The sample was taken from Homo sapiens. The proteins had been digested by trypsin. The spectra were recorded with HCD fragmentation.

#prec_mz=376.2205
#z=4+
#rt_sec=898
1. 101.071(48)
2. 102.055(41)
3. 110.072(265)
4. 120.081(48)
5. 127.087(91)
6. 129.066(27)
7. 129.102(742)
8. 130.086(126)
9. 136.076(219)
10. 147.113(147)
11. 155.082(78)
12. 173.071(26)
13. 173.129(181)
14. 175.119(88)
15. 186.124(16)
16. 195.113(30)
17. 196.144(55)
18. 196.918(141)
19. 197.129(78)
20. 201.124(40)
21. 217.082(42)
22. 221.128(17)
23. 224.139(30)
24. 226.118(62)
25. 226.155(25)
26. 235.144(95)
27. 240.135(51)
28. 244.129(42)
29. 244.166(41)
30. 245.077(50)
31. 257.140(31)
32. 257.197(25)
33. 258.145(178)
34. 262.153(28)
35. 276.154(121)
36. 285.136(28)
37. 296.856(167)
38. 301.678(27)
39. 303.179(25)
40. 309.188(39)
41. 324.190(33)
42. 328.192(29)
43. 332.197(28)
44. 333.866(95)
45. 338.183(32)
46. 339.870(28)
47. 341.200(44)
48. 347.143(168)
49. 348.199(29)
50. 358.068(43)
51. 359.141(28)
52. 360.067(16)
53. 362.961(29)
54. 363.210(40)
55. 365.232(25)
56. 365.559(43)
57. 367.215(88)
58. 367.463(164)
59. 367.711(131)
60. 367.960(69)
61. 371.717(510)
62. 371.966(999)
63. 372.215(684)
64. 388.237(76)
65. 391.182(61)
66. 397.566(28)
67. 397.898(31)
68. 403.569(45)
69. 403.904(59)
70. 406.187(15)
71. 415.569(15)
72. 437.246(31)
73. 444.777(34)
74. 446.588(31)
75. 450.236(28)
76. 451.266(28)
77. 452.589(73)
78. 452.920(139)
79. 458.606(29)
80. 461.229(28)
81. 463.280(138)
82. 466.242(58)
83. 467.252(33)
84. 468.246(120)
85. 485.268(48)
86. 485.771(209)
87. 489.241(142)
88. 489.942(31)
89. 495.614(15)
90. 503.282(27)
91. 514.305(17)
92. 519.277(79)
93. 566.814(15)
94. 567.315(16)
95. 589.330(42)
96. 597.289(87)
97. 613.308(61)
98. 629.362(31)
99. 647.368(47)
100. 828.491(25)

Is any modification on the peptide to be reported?
Negative.

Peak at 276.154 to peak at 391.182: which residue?
They sit 115.028 apart, and that matches aspartate (D) (residue mass 115.027).

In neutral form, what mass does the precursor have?
Taking the proton mass 1.00728 off the m/z and then multiplying by 4 gives 1500.853 Da.

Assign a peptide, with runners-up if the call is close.
QLKDEIKKKDEK
Posterior probability: 0.99

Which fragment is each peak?
mz,ion
147.11,y1
276.15,y2
391.18,y3
519.28,y4
647.37,y5
324.19,y5++
388.24,y6++
444.78,y7++
296.86,y7+++
339.87,y8+++
566.81,y9++
458.61,y11+++
485.27,b4
452.59,b11+++
129.10,y1-H2O
130.09,y1-NH3
258.15,y2-H2O
629.36,y5-H2O
224.14,b2-H2O
468.25,b4-NH3
597.29,b5-NH3
101.07,a1
371.72,prec-H2O++++
371.97,prec-NH3++++
102.06,E immonium
372.22,prec-NH3++++ isotope
567.32,y9++ isotope